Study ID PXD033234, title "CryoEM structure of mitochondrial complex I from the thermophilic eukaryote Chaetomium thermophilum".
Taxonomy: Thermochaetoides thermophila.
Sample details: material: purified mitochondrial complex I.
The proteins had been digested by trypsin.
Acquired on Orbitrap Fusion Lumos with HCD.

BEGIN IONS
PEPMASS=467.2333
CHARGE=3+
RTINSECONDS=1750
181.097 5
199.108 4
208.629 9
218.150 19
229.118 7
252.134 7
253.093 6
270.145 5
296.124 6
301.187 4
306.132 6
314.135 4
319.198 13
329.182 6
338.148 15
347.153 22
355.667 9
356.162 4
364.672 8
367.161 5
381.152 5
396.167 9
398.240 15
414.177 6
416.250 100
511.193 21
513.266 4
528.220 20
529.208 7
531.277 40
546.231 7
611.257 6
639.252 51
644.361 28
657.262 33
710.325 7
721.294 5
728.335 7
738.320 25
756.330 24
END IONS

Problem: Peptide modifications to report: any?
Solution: No reportable modification.

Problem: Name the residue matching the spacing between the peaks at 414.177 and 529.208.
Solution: Observed 115.031, residue mass 115.027, matched to aspartate (D).

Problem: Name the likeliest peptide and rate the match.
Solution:
1) EFHDQVIDPTAK (0.99)

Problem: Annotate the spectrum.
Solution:
- 416.25: y4
- 639.25: b5-H2O
- 531.28: y5
- 657.26: b5
- 644.36: y6
- 738.32: b6-H2O
- 756.33: b6
- 511.19: b4-H2O
- 528.22: internal FHDQ
- 218.15: y2
- 398.24: y4-H2O
- 319.20: y3
- 396.17: b3-H2O
- 208.63: y4^2
- 529.21: b4
- 252.13: internal PTA-H2O
- 728.34: a6
- 229.12: internal ID
- 296.12: internal DPT-H2O
- 414.18: b3
- 253.09: internal HD
- 181.10: internal PT-H2O
- 381.15: internal HDQ
- 270.15: internal PTA
- 199.11: internal PT
- 314.14: internal DPT
- 513.27: y5-H2O
- 301.19: y3-H2O

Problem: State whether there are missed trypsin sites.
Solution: No site was missed.

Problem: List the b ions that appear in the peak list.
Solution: b3, b4, b5 and b6.

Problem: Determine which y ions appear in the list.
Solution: y2, y3, y4, y5 and y6.